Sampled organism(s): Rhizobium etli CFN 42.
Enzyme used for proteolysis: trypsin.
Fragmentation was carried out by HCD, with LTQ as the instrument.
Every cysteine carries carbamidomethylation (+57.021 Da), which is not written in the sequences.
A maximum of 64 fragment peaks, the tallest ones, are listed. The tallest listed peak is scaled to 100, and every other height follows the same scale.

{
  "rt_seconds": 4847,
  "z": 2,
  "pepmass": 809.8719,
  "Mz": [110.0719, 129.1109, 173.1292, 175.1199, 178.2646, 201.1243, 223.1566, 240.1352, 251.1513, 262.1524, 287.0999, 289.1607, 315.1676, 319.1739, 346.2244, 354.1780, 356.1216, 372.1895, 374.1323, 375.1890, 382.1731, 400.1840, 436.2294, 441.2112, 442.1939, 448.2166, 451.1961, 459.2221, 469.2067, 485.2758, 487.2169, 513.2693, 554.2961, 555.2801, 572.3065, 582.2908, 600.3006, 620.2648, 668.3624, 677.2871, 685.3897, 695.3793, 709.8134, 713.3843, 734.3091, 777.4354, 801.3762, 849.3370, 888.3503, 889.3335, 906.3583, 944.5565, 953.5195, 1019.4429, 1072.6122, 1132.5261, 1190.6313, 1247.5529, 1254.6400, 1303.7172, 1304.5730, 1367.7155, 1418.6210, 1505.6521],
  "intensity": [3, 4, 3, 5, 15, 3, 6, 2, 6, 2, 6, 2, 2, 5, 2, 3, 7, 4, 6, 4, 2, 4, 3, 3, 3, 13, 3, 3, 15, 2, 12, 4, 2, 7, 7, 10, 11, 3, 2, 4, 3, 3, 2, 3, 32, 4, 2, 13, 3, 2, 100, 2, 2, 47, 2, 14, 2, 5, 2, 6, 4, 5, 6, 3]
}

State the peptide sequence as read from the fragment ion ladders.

With a charge of 2+, the precursor at m/z 809.8719 amounts to 1617.729 Da as a neutral molecule.

Reading from the C-terminal end, the y series starts at water plus a proton (19.018):
y1 175.1199: +156.1021 = R
y2 262.1524: +87.0325 = S
y3 319.1739: +57.0215 = G
y4 448.2166: +129.0427 = E
y6 620.2648: +172.0482 = a gap, perhaps D + G
y7 677.2871: +57.0223 = G
y8 734.3091: +57.0220 = G
y9 849.3370: +115.0279 = D
y10 906.3583: +57.0213 = G
y11 1019.4429: +113.0846 = L/I
y12 1132.5261: +113.0832 = L/I
y13 1247.5529: +115.0268 = D
y14 1304.5730: +57.0201 = G
y? 1418.6210: +114.0480 = tentatively N, or G + G
y? 1505.6521: +87.0311 = S
Mass difference, last y ion to MH+: 113.08 = L/I

b ions: N-terminus first, starting mass one proton (1.007):
b2 201.1243: +200.1170 = a gap, perhaps L/I + S, or T + V
b? 315.1676: +114.0433 = tentatively N, or G + G
b? 372.1895: +57.0219 = G
b? 487.2169: +115.0274 = D
b? 600.3006: +113.0837 = L/I
b? 713.3843: +113.0837 = L/I

Combined: LS[114.0433]GDLLGDGG[172.0482]EGSR. These steps give only the mass of each gap. Each L may be isoleucine.

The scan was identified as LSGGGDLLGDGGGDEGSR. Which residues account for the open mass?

GG weighs 114.043, for the gap of 114.0433.
GD weighs 172.048, for the gap of 172.0482.
The whole peptide comes to 1617.723 Da, against 1617.729 measured.

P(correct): 0.99
Explained peaks: 173.1292 -> a2, 175.1199 -> y1, 201.1243 -> b2, 240.1352 -> b3-H2O, 262.1524 -> y2, 287.0999 -> internal GGGD, 315.1676 -> b4, 319.1739 -> y3, 354.1780 -> b5-H2O, 372.1895 -> b5, 448.2166 -> y4, 459.2221 -> a6, 469.2067 -> b6-H2O, 487.2169 -> b6, 572.3065 -> a7, 582.2908 -> b7-H2O, 600.3006 -> b7, 620.2648 -> y6, 677.2871 -> y7, 685.3897 -> a8, 695.3793 -> b8-H2O, 709.8134 -> y16^2, 713.3843 -> b8, 734.3091 -> y8, 849.3370 -> y9, 888.3503 -> y10-H2O, 889.3335 -> y10-NH3, 906.3583 -> y10, 1019.4429 -> y11, 1132.5261 -> y12, 1247.5529 -> y13, 1304.5730 -> y14, 1418.6210 -> y16, 1505.6521 -> y17